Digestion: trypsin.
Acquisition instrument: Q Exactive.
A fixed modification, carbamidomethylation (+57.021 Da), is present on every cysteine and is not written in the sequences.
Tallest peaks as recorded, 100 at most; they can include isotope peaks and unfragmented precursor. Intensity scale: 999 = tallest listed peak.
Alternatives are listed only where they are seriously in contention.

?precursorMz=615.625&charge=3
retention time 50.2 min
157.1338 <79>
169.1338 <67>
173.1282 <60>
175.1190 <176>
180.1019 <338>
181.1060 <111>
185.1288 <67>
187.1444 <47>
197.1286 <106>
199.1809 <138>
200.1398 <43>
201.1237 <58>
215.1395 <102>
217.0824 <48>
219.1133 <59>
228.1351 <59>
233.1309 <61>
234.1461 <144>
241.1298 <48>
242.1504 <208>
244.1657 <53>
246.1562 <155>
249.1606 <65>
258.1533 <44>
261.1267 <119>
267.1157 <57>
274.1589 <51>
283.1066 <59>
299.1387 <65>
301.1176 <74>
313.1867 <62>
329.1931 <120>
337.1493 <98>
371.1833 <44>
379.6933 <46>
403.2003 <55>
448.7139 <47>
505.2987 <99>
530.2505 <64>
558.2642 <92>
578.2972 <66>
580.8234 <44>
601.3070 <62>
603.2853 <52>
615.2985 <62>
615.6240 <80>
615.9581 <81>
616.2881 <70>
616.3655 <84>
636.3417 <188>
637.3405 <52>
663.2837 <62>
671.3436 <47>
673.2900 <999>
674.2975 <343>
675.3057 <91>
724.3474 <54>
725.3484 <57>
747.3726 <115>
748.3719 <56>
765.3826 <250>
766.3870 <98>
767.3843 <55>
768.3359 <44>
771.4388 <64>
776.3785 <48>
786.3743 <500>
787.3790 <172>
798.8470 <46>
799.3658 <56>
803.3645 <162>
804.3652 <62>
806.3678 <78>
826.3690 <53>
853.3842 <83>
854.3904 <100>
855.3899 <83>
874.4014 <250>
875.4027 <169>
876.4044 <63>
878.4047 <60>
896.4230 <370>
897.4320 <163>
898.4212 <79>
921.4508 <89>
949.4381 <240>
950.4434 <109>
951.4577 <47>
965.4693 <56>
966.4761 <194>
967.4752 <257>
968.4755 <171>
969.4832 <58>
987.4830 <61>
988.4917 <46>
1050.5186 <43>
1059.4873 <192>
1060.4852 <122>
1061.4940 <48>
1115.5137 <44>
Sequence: TREGNDLYMEMKE[Methyl]SK, 50%; else TREGNDLYMEMK[Methyl]ESK, 40%
Too few site-determining ions to place the modification firmly.
What each peak is (first sequence): 234.1461 y2, 505.2987 y4, 636.3417 y5, 765.3826 y6, 896.4230 y7, 448.7139 y7^2, 1059.4873 y8, 530.2505 y8^2, 258.1533 b2, 558.2642 b5, 673.2900 b6, 337.1493 b6^2, 786.3743 b7, 949.4381 b8, 806.3678 b13^2, 180.1019 y3-H2O^2, 747.3726 y6-H2O, 878.4047 y7-H2O, 241.1298 b2-NH3, 615.6240 precursor^3, 283.1066 int EGN-H2O, 301.1176 int EGN, 403.2003 int MKE[Methyl], 615.9581 precursor^3 iso1, 616.2881 precursor^3 iso2, 637.3405 y5 iso1, 674.2975 b6 iso1, 675.3057 b6 iso2, 748.3719 y6-H2O iso1, 766.3870 y6 iso1, 767.3843 y6 iso2, 787.3790 b7 iso1, 897.4320 y7 iso1, 950.4434 b8 iso1, 1060.4852 y8 iso1, 1061.4940 y8 iso2